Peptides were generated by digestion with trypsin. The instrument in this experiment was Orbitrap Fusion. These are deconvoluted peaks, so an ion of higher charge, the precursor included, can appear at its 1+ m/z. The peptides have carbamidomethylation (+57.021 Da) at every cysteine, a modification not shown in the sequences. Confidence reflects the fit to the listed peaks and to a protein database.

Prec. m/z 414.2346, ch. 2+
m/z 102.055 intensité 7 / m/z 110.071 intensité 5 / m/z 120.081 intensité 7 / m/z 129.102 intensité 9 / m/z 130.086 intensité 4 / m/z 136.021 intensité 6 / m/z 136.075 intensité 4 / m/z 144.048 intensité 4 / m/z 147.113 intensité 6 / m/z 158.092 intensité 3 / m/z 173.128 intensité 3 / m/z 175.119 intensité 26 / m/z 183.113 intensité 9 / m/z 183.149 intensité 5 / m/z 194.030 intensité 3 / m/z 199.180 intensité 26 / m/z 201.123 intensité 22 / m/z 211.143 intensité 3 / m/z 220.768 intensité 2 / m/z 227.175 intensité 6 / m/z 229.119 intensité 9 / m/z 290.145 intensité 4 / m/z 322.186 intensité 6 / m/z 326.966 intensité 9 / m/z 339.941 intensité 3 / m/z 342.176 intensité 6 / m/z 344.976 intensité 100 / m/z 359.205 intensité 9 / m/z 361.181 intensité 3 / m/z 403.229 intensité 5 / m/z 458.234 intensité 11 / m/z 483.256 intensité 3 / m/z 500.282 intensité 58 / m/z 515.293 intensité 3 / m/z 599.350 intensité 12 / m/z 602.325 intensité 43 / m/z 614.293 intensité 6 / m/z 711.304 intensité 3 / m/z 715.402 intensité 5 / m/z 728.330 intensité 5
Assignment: EVVPLDR
Certainty: high
Modifications: none; Chemical formula: C36H62N10O12; Theoretical neutral mass: 826.4549 Da; Precursor mass error: -0.3 ppm; Share of listed intensity explained: 32%; Bonds covered: 5 of 6; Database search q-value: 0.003; Peptide ends: one end was not made by the enzyme; Order not fixed by the main ion series: E1-V2
Assignments:
m/z 102.055 intensité 7 a1 / m/z 110.071 intensité 5 unknown / m/z 120.081 intensité 7 unknown / m/z 129.102 intensité 9 unknown / m/z 130.086 intensité 4 unknown / m/z 136.021 intensité 6 unknown / m/z 136.075 intensité 4 unknown / m/z 144.048 intensité 4 unknown / m/z 147.113 intensité 6 unknown / m/z 158.092 intensité 3 y1-NH3 / m/z 173.128 intensité 3 unknown / m/z 175.119 intensité 26 y1 / m/z 183.113 intensité 9 unknown / m/z 183.149 intensité 5 unknown / m/z 194.030 intensité 3 unknown / m/z 199.180 intensité 26 unknown / m/z 201.123 intensité 22 a2 / m/z 211.143 intensité 3 unknown / m/z 220.768 intensité 2 unknown / m/z 227.175 intensité 6 unknown / m/z 229.119 intensité 9 b2 / m/z 290.145 intensité 4 y2 / m/z 322.186 intensité 6 unknown / m/z 326.966 intensité 9 unknown / m/z 339.941 intensité 3 unknown / m/z 342.176 intensité 6 unknown / m/z 344.976 intensité 100 unknown / m/z 359.205 intensité 9 unknown / m/z 361.181 intensité 3 unknown / m/z 403.229 intensité 5 y3 / m/z 458.234 intensité 11 unknown / m/z 483.256 intensité 3 y4-NH3 / m/z 500.282 intensité 58 y4 / m/z 515.293 intensité 3 unknown / m/z 599.350 intensité 12 y5 / m/z 602.325 intensité 43 unknown / m/z 614.293 intensité 6 unknown / m/z 711.304 intensité 3 unknown / m/z 715.402 intensité 5 unknown / m/z 728.330 intensité 5 unknown